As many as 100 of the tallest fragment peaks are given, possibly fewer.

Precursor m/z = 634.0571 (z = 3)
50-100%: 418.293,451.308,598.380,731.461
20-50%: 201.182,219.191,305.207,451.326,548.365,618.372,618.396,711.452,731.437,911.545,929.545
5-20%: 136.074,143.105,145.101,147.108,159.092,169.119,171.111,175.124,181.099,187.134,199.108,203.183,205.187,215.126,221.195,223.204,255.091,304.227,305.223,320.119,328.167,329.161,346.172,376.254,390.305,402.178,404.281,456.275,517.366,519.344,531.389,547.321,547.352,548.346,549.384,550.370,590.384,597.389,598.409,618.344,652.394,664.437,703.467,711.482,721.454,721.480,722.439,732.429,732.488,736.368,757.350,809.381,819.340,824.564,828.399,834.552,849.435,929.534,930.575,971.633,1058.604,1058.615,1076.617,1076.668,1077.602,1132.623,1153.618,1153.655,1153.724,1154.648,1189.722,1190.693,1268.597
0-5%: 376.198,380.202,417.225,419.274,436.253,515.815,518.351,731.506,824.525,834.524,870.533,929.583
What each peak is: 451.326 is y1 | 598.380 is y2 | 711.482 is y3 | 824.564 is y4 | 971.633 is y5 | 418.293 is b1 | 618.372 is b3 | 731.461 is b4 | 929.545 is b6 | 1076.617 is b7 | 1189.722 is b8 | 911.545 is b6-18 | 1058.615 is b7-18 | 390.305 is a1 | 519.344 is a2 | 590.384 is a3 | 703.467 is a4
Peptide: (itraq8)-IEALPTFIIFK(itraq8)
Match confidence: almost certain
Modified residues: an iTRAQ 8-plex tag on the N-terminus and an iTRAQ 8-plex tag on K11 | Monoisotopic mass: 1899.1695 Da | Mass error: -10.5 ppm | Explained intensity: 34%

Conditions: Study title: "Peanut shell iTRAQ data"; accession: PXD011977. Organism(s): Arachis hypogaea. Recorded for this sample: run type: fraction series; material: shell; extract: high-pH reversed-phase peptide fraction; itraq channels: mixed treatment conditions. Proteins were proteolysed with trypsin. These spectra were measured on TripleTOF 5600.